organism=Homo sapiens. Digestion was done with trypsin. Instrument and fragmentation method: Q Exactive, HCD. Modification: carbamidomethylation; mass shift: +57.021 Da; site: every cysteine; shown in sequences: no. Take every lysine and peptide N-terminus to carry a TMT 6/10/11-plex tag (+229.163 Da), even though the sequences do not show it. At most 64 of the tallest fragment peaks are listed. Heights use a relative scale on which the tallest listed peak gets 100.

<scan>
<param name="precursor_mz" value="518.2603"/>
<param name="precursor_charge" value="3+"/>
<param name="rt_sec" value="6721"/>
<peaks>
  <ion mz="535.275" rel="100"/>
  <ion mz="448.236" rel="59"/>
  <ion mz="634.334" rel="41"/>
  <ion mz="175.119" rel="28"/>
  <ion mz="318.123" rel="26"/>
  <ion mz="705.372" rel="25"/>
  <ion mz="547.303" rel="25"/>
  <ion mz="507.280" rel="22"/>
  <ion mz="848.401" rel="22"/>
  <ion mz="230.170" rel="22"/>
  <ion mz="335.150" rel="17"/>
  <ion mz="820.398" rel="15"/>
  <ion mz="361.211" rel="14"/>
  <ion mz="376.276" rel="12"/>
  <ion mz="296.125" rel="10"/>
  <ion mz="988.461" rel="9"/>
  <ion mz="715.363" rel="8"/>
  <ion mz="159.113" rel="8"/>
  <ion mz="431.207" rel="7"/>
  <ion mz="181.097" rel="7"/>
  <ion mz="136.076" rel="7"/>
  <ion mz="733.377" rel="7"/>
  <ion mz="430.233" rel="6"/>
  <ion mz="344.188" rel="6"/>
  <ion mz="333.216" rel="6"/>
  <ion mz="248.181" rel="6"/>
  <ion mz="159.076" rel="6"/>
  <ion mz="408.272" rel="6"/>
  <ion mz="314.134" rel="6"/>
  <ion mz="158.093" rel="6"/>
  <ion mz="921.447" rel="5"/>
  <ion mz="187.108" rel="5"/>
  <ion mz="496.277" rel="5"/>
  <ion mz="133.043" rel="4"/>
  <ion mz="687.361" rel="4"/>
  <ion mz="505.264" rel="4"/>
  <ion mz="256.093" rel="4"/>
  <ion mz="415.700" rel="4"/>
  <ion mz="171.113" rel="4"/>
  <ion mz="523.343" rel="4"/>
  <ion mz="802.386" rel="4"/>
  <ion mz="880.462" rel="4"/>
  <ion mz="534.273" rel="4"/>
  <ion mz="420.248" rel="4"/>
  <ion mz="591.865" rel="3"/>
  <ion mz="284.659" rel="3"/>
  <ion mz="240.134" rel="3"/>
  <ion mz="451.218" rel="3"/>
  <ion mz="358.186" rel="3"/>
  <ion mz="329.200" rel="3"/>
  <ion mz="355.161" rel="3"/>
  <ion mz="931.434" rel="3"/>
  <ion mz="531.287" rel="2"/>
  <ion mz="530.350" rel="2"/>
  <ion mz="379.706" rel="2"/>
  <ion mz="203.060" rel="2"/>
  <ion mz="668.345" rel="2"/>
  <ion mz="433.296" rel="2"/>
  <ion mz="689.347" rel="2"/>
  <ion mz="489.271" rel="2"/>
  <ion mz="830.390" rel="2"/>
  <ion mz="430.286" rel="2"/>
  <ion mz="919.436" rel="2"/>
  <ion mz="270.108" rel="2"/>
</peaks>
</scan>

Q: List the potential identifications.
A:
  MSSPTDASVICR, very strong

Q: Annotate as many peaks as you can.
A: 535.275: b3+ | 634.334: y5+ | 175.119: y1+ | 318.123: y2-NH3+ | 705.372: y6+ | 547.303: y4+ | 507.280: a3+ | 848.401: b6+ | 230.170: cleaved tag | 335.150: y2+ | 820.398: y7+ | 361.211: b1+ | 296.125: int. PTD-H2O | 988.461: b8-H2O+ | 715.363: b5-H2O+ | 159.113: int. SV-CO | 431.207: y3-NH3+ | 733.377: b5+ | 430.233: b2-H2O+ | 333.216: a1+ | 159.076: int. AS | 314.134: int. PTD | 158.093: y1-NH3+ | 921.447: y8+ | 187.108: int. SV | 133.043: Imm-C(cam) | 687.361: y6-H2O+ | 802.386: y7-H2O+ | 420.248: a2+ | 830.390: b6-H2O+ | 919.436: b7+

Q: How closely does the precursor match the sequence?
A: The computed m/z is 518.2602; the error is therefore +0.2 ppm.